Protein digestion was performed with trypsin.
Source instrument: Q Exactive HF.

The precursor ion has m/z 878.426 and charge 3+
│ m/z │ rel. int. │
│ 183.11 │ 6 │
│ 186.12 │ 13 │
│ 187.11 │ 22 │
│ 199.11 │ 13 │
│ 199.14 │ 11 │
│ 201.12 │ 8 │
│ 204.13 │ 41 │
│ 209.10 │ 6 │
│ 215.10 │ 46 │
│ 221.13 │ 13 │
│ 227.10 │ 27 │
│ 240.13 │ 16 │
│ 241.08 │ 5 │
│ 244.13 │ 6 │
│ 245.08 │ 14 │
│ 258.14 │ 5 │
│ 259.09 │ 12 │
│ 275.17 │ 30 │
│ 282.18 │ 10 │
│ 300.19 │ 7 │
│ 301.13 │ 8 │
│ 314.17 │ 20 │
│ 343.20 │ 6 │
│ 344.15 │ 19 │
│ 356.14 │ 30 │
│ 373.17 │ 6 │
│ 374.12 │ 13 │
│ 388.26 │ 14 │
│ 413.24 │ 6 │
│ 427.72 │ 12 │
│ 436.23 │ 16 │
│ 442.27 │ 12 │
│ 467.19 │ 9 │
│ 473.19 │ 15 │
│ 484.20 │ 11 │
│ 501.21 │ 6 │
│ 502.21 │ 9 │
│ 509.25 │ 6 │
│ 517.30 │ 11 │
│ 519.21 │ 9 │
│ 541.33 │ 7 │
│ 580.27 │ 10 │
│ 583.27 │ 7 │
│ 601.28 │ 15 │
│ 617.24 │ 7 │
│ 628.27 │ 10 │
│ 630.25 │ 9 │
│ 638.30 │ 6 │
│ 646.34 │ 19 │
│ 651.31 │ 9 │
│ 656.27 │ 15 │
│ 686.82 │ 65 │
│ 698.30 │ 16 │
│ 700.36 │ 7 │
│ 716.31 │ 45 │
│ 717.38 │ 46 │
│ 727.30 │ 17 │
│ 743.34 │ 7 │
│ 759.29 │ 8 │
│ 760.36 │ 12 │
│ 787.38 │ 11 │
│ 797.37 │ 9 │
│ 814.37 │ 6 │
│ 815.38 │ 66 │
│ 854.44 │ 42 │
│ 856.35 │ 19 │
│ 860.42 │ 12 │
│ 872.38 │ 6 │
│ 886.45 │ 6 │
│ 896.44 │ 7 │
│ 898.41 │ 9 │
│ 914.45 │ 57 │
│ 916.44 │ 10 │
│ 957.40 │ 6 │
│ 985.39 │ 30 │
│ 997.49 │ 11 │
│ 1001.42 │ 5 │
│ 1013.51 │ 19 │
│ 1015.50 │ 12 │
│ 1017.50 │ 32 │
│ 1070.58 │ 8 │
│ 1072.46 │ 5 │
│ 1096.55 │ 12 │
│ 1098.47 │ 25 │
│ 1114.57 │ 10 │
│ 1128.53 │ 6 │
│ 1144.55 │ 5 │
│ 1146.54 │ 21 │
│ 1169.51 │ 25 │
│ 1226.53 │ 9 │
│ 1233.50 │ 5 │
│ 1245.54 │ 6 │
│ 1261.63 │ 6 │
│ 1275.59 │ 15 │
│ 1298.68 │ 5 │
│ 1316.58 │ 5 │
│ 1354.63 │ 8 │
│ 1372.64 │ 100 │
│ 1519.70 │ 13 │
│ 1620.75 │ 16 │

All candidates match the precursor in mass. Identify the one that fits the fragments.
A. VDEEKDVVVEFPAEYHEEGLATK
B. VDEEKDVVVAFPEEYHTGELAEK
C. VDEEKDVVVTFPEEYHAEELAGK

Choose C, VDEEKDVVVTFPEEYHAEELAGK.

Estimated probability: 99%
Peak labels: VT-H2O internal (183.11), y2-H2O (186.12), a2 (187.11), PE-CO internal (199.11), VV internal (199.14), VT internal (201.12), y2 (204.13), HA internal (209.10), b2 (215.10), PE internal (227.10), EE-H2O internal (241.08), KD internal (244.13), DE internal (245.08), y3-NH3 (258.14), EE internal (259.09), y3 (275.17), VVT-H2O internal (282.18), VVT internal (300.19), YH internal (301.13), DVV internal (314.17), KDV internal (343.20), b3 (344.15), PEE internal (356.14), EKD internal (373.17), DEE internal (374.12), y4 (388.26), DVVV internal (413.24), y8^2 (427.72), KDVV internal (442.27), HAEE internal (467.19), b4 (473.19), EYHA internal (501.21), DEEK internal (502.21), y9^2 (509.25), y5 (517.30), PEEY internal (519.21), b5-H2O (583.27), b5 (601.28), y11^2 (638.30), y6 (646.34), PEEYH internal (656.27), y12^2 (686.82), b6-H2O (698.30), y7-NH3 (700.36), b6 (716.31), y7 (717.38), PEEYHA internal (727.30), y13^2 (760.36), a7 (787.38), b7-H2O (797.37), b7 (815.38), y8 (854.44), y15^2 (860.42), a8 (886.45), b8-H2O (896.44), b8 (914.45), b9 (1013.51), y9 (1017.50), b10-H2O (1096.55), b10 (1114.57), y10-H2O (1128.53), y10 (1146.54), b11 (1261.63), y11 (1275.59), y12-H2O (1354.63), y12 (1372.64), y13 (1519.70), y14 (1620.75)